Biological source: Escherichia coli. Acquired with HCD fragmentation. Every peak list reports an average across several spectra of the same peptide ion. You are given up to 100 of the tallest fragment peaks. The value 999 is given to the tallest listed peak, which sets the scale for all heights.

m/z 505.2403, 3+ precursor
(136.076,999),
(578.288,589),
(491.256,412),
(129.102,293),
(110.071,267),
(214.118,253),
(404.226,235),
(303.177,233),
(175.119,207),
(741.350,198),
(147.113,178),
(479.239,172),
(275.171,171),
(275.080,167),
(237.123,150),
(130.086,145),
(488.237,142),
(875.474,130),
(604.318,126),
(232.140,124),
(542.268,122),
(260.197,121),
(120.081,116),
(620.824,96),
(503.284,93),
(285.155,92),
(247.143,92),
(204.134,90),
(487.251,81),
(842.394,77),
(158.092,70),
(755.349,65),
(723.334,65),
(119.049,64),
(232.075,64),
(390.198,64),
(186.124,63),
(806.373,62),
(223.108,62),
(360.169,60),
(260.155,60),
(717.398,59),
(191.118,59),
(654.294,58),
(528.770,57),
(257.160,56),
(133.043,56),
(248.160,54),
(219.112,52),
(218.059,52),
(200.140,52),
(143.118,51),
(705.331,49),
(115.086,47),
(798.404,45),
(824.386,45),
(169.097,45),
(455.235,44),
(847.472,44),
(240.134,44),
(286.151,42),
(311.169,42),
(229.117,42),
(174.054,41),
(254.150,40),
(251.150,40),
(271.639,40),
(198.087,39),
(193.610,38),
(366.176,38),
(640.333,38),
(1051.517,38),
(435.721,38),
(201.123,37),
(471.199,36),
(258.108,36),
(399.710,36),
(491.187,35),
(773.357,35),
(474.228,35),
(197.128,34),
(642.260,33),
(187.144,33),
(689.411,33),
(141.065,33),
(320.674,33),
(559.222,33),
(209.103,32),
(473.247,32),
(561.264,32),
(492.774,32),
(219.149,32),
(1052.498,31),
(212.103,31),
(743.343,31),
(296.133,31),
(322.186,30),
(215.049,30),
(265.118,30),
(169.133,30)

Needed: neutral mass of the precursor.
From (m/z − 1.00728) × 3 we get 1512.699 Da.

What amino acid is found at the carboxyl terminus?
Arginine, written R.

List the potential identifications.
GGVAC(cam)GGLTYSSTAGR 99%

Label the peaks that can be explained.
133.043 immonium C(cam), 136.076 immonium Y, 158.092 y1-NH3, 175.119 y1, 186.124 a3, 193.610 y4-H2O^2, 214.118 b3, 218.059 int(C(cam)G), 232.075 int(AC(cam)), 232.140 y2, 237.123 int(TY-CO), 257.160 a4, 265.118 int(TY), 275.080 int(C(cam)GG), 285.155 b4, 286.151 y3-NH3, 303.177 y3, 404.226 y4, 473.247 y5-H2O, 474.228 y5-NH3, 491.256 y5, 561.264 y6-NH3, 578.288 y6, 723.334 y7-H2O, 741.350 y7, 755.349 b9-H2O, 773.357 b9, 824.386 y8-H2O, 842.394 y8, 1051.517 y11-H2O, 1052.498 y11-NH3

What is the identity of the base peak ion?
For m/z 136.076, the assignment is immonium Y: the immonium ion of tyrosine.